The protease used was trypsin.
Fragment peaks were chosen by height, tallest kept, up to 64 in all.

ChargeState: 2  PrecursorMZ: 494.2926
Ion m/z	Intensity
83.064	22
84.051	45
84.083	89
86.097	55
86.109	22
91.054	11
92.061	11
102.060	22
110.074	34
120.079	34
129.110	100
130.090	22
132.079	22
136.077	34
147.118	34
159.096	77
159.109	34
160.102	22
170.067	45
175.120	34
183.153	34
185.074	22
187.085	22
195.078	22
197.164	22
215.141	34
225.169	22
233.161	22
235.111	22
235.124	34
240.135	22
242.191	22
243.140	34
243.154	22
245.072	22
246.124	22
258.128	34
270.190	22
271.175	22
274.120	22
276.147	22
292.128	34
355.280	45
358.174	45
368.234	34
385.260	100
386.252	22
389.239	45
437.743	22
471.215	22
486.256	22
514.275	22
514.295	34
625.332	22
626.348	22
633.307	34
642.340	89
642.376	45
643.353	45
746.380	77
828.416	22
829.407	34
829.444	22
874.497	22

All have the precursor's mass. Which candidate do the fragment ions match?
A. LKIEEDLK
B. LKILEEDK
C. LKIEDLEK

Which one? C, LKIEDLEK. b and y ions with a match: 7 for A, 7 for B and 9 for C.

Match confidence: almost certain, 99%
What each peak is: {"84.08": "immonium K-17", "86.10": "immonium L/I", "130.09": "y1-17", "147.12": "y1", "225.17": "b2-17", "242.19": "b2", "276.15": "y2", "355.28": "b3", "389.24": "y3", "437.74": "y7^2+", "486.26": "y4-18", "633.31": "y5", "746.38": "y6", "874.50": "y7"}